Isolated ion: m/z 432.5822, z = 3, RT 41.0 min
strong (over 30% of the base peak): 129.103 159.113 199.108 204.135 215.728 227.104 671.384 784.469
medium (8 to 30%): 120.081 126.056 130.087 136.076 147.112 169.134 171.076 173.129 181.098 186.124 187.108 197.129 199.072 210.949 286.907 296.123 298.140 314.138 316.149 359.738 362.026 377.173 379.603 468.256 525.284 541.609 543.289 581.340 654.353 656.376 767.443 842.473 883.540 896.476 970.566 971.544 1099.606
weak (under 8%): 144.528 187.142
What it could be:
1. VPESVLPRVDGK (secure)
Modified residues: none
Calculated monoisotopic mass: 1294.7245 Da
Share of listed intensity explained: 53%
Bonds covered: 7 of 11
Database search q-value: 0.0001
Neutral mass: 1294.725 Da
Order taken from the database: V1-P2, P7-D10
Fragment annotation:
  147.112 y1
  204.135 y2
  671.384 y6
  784.469 y7
  883.540 y8
  970.566 y9
  1099.606 y10
  197.129 b2
  129.103 y1-H2O
  130.087 y1-NH3
  186.124 y2-H2O
  187.108 y2-NH3
  654.353 y6-NH3
  767.443 y7-NH3
  169.134 a2
  296.123 internal-PES-H2O
  298.140 internal-ESV-H2O
  314.138 internal-PES
  316.149 internal-ESV
  468.256 internal-PRVD

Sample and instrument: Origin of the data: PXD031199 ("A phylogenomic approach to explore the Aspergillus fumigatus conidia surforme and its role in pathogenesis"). Conditions of this sample: material: conidial surface peptides (trypsin shaving); medium: potato dextrose agar. For digestion, trypsin was used. The instrument used was Q Exactive HF.